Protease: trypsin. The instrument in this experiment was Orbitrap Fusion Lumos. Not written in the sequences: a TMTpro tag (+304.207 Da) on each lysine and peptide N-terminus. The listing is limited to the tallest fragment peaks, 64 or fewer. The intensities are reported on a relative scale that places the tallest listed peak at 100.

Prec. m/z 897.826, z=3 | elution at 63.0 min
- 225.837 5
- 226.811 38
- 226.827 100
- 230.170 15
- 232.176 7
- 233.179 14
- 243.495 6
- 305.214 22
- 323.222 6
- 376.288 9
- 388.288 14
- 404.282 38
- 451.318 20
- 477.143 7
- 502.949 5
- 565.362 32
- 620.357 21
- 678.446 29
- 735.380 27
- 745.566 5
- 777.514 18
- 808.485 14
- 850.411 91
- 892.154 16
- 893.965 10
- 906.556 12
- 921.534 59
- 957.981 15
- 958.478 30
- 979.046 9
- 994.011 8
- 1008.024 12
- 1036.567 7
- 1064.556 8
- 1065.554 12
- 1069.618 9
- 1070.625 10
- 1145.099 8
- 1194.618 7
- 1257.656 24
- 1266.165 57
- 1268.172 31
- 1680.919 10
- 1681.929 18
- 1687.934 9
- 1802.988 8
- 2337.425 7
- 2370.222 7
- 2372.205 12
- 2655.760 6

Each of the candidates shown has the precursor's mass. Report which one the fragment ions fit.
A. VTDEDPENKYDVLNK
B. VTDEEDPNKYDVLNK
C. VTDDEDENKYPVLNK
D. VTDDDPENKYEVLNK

D, namely VTDDDPENKYEVLNK. Matches among the b and y ions: 8 for A, 8 for B, 10 for C and 15 for D.

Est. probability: 0.99
Identified fragments:
- 305.214: whole tag
- 376.288: a1
- 404.282: b1
- 451.318: y1
- 565.362: y2
- 620.357: b3
- 678.446: y3
- 735.380: b4
- 777.514: y4
- 808.485: y8(2+)
- 850.411: b5
- 892.154: parent-17(3+)
- 906.556: y5
- 921.534: y10(2+)
- 957.981: b11(2+)
- 958.478: b11(2+)+i
- 979.046: y11(2+)
- 1036.567: y12(2+)
- 1065.554: internal PENKYE
- 1069.618: y6
- 1070.625: y6+i